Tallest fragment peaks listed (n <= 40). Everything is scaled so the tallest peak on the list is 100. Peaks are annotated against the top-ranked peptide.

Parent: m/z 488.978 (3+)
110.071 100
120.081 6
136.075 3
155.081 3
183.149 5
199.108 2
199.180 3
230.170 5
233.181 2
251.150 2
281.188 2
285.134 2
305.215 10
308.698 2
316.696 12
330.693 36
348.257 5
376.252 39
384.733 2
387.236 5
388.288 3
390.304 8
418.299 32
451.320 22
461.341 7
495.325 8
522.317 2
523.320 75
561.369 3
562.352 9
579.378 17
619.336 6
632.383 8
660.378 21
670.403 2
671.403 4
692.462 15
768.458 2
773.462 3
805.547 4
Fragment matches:
  451.320 y1 +K(tmtpro)
  579.378 y2 +Q
  692.462 y3 +L
  805.547 y4 +L
  376.252 b1 +(tmtpro)-A
  523.320 b2 +F
  660.378 b3 +H
  330.693 b3²⁺
  773.462 b4 +L
  387.236 b4²⁺
  561.369 y2-H2O
  562.352 y2-NH3
  348.257 a1
  495.325 a2
  632.383 a3
  251.150 int. HL
  285.134 int. FH
  110.071 H immonium
  120.081 F immonium
  305.215 cleaved tag
Possible sequences:
1. (tmtpro)-AFHLLQK(tmtpro) 99%
Mods: a TMTpro tag on the N-terminus and a TMTpro tag on K7; Monoisotopic mass: 1463.9110 Da; Share of listed intensity explained: 78%; From protein: Cyclin-dependent kinase 8 (CDK8, P49336); Residues: 308-314; Stretches of unproven order: none

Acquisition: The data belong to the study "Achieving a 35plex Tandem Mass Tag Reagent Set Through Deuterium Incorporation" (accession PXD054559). Sample: Homo sapiens. The sample: material: cells. Protease used: trypsin. Fragmentation: HCD.